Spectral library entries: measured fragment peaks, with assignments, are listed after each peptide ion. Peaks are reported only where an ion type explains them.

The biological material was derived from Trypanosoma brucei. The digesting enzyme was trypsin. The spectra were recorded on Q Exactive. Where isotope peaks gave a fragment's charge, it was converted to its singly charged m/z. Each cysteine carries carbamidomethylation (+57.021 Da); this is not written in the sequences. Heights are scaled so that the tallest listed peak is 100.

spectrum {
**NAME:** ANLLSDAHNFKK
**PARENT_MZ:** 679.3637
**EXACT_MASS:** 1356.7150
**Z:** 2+
Peak m/z;RelativeIntensity;ion
110.072;21;immonium H
129.103;30;y1-18
130.087;9;y1-17
147.113;13;y1
158.093;8;a2
169.061;13;b2-17
186.088;100;b2
201.124;5;LS internal
271.177;7;a3
275.210;5;y2
299.172;53;b3
323.146;7;AHN internal
536.323;11;y4
673.382;8;y5
744.417;19;y6
822.415;18;b8
859.446;8;y7
946.477;76;y8
1059.562;48;y9
1172.642;18;y10
}
Estimated confidence: 0.99

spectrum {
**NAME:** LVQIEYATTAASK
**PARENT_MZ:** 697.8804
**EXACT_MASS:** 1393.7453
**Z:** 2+
Peak m/z;RelativeIntensity;ion
101.071;76;immonium Q
102.056;12;immonium E
129.103;27;y1-18
130.087;17;y1-17
136.076;46;immonium Y
147.113;20;y1
173.092;4;AT internal
185.165;84;a2
213.160;45;b2
214.155;33;QI-28 internal
215.139;9;IE-28 internal
225.123;11;IE-18 internal
228.134;19;VQ internal
234.145;16;y2
242.150;15;QI internal
243.134;9;IE internal
305.182;5;y3
341.218;82;b3
371.193;6;QIE internal
376.219;16;y4
477.266;16;y5
578.315;45;y6
649.354;48;y7
812.416;78;y8
923.447;7;y9-18
941.457;100;y9
1054.542;67;y10
1164.587;53;y11-18
1165.568;20;y11-17
1182.604;17;y11
}
Estimated confidence: 0.99

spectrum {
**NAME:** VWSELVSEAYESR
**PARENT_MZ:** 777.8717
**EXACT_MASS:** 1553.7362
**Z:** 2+
Peak m/z;RelativeIntensity;ion
102.056;19;immonium E
136.076;57;immonium Y
159.092;27;immonium W
175.119;49;y1
258.162;26;a2
262.151;18;y2
286.157;24;b2
330.167;15;SEL internal
625.298;15;y5
841.371;80;y7
940.436;68;y8
1053.525;22;y9
1269.596;100;y11
}
Estimated confidence: 0.99